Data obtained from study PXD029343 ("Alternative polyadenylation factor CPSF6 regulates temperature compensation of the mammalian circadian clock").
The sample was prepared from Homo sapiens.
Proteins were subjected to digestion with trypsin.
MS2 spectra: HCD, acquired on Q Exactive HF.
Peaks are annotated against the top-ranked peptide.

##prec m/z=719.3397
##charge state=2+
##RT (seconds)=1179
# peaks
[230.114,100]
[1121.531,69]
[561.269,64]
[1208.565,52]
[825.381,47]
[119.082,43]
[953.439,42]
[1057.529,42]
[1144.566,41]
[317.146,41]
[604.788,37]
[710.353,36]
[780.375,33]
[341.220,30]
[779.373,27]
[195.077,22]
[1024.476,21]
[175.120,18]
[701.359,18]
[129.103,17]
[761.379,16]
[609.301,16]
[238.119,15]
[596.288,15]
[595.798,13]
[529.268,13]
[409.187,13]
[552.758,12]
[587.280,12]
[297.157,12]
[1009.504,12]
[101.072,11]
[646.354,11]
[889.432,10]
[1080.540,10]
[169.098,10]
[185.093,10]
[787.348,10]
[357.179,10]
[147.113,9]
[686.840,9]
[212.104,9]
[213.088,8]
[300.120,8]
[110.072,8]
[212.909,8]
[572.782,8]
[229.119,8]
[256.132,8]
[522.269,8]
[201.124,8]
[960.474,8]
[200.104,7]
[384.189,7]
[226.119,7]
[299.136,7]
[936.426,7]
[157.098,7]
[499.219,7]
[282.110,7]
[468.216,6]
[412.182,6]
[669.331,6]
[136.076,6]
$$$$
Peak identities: 175.120 is y1 +R, 409.187 is y3 +M[+15.9949]S, 522.269 is y4 +I, 609.301 is y5 +S, 710.353 is y6 +T, 825.381 is y7 +D, 953.439 is y8 +Q, 1024.476 is y9 +A, 1121.531 is y10 +P, 561.269 is y10++, 1208.565 is y11 +S, 604.788 is y11++, 230.114 is b2 +TQ, 317.146 is b3 +S, 646.354 is y6-CH4SO, 761.379 is y7-CH4SO, 960.474 is y9-CH4SO, 1057.529 is y10-CH4SO, 529.268 is y10-CH4SO++, 552.758 is y10-NH3++, 1144.566 is y11-CH4SO, 572.782 is y11-CH4SO++, 212.104 is b2-H2O, 213.088 is b2-NH3, 299.136 is b3-H2O, 300.120 is b3-NH3, 468.216 is b5-NH3, 157.098 is SP-CO internal, 169.098 is PA internal, 185.093 is SP internal, 200.104 is AQ internal, 201.124 is SI internal, 238.119 is SPA-H2O internal, 256.132 is SPA internal, 297.157 is PAQ internal, 384.189 is QSPA internal, 412.182 is PAQD internal, 101.072 is imm Q
Best match: TQSPAQDTSIM[+15.9949]SR
Probability correct: 0.99
Mods: oxidation on M11 | Formula: C56H96N18O24S | Calculated mass: 1436.6566 Da | Precursor error: +5.8 ppm | Share of listed intensity explained: 70% | Bond coverage: 10 of 12 | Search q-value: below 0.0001 | Residues whose order the peaks leave open: T1-Q2, M11-S12